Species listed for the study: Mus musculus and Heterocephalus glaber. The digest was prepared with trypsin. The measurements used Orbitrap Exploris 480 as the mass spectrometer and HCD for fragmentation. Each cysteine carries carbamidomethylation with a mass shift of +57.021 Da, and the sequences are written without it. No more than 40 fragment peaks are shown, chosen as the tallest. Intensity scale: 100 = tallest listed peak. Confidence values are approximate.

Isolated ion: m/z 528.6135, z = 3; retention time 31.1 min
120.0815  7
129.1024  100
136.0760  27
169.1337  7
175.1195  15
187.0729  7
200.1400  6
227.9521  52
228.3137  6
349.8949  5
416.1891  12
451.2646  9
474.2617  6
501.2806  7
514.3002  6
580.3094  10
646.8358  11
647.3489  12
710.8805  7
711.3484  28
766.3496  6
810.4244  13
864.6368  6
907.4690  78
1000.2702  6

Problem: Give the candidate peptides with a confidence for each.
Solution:
* YKDAAKPVMELYR (almost certain, 99%)

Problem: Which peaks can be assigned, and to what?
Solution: 136.0760: immonium Y, 175.1195: y1, 187.0729: internal-DA, 200.1400: internal-AK, 451.2646: y3, 474.2617: y12 3+, 580.3094: y4, 646.8358: y11 2+, 710.8805: y12 2+, 711.3484: y5, 810.4244: y6, 907.4690: y7